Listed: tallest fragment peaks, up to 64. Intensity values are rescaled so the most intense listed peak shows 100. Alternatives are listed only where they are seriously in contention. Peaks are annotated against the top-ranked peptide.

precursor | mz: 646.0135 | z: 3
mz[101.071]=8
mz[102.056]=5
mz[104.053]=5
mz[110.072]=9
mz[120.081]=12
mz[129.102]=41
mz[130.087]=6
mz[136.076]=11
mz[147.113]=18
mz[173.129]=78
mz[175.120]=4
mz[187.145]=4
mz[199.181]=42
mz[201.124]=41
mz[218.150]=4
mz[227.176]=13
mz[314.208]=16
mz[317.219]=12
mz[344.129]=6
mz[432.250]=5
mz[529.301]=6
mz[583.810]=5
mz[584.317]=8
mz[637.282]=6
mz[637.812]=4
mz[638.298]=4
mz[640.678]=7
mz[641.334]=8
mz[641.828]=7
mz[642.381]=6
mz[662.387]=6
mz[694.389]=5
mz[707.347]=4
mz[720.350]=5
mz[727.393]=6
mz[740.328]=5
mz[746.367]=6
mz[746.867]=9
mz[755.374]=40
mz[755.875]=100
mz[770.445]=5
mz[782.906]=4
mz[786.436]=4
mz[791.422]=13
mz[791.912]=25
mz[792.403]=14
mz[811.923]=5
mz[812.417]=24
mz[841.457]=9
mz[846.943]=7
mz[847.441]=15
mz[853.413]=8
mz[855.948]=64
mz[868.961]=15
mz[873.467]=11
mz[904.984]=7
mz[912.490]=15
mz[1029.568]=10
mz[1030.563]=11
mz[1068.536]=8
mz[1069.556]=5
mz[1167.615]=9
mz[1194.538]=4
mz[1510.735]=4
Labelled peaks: 147.113 = y1 +K; 317.219 = y3 +GI; 432.250 = y4 +D; 642.381 = y6 +PL; 786.436 = y8 +SG; 873.467 = y9 +S; 1029.568 = y11 +GV; 583.810 = y12^2+ +H; 641.334 = y13^2+ +D; 755.374 = y15^2+ +PM; 811.923 = y16^2+ +I; 201.124 = b2 +TV; 314.208 = b3 +I; 129.102 = y1-H2O; 130.087 = y1-NH3; 746.367 = y15-H2O^2+; 746.867 = y15-NH3^2+; 173.129 = a2; 344.129 = internal-PMD; 637.282 = internal-PMDHGV; 104.053 = immonium M; 110.072 = immonium H; 584.317 = y12^2+ isotope; 1030.563 = y11 isotope
Top hit: TVIIPMDHGVSSGPLDGIK - 50%; TVIIPMDHGVSSGPLDGLK - 50%
I/L variants: identical fragment masses.

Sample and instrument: Organisms in this study: Nitratidesulfovibrio vulgaris str. Hildenborough and Methanococcus maripaludis S2. Proteins were subjected to digestion with trypsin. Instrument used: Orbitrap Exploris 480. Fragmentation used: HCD.